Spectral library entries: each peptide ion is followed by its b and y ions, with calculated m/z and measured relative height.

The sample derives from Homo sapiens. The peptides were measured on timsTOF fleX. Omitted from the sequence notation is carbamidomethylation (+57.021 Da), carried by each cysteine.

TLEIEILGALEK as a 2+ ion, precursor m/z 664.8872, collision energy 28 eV
[344.182,0.56] [b3+] [457.266,0.50] [b4+] [460.277,0.67] [y4+] [517.298,0.37] [y5+] [586.308,0.45] [b5+] [630.382,0.69] [y6+]
[699.392,1.00] [b6+] [743.466,0.57] [y7+] [812.476,0.24] [b7+] [869.498,0.43] [b8+] [872.509,0.86] [y8+] [940.535,0.36] [b9+]
[985.593,0.43] [y9+] [1114.635,0.60] [y10+]

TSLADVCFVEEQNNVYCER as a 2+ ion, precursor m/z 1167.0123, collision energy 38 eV
[464.192,0.68] [y3+] [488.235,0.34] [b5+] [587.304,1.00] [b6+] [627.255,0.59] [y4+] [954.410,0.83] [y7+] [1082.468,0.27] [y8+]
[1122.514,0.64] [b10+] [1211.511,0.24] [y9+] [1251.556,0.62] [b11+] [1340.554,0.73] [y10+]

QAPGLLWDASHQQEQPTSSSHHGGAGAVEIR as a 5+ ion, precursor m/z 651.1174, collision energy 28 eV
[516.314,0.23] [y4+] [552.289,0.46] [y11++] [580.345,0.56] [b6+] [587.351,0.43] [y5+] [639.321,0.56] [y13++] [644.373,0.64] [y6+]
[652.823,0.59] [b12++] [682.837,0.88] [y14++] [733.361,0.76] [y15++] [772.431,0.20] [y8+] [781.373,0.60] [b14++] [781.887,1.00] [y16++]
[829.453,0.47] [y9+] [845.403,0.64] [b15++] [966.512,0.24] [y10+] [974.467,0.47] [y19++]

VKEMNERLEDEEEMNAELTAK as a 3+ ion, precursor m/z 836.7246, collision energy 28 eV
[319.198,0.58] [y3+] [373.706,0.08] [y7++] [432.282,0.49] [y4+] [632.361,0.56] [y6+] [751.843,0.76] [b12++] [881.885,0.58] [b14++]
[938.906,0.62] [b15++] [1006.487,0.08] [y9+] [1095.488,0.74] [b18++] [1141.002,1.00] [y19++] [1181.531,0.52] [b20++]

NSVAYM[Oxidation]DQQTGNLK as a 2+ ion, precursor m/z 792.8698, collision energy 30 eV
[260.197,1.00] [y2+] [431.261,0.51] [y4+] [532.309,0.69] [y5+] [660.367,0.47] [y6+] [788.426,0.50] [y7+] [1050.488,0.31] [y9+]
[1053.431,0.41] [b9+] [1213.552,0.33] [y10+] [1284.589,0.42] [y11+] [1383.657,0.11] [y12+] [1438.627,0.60] [b13+]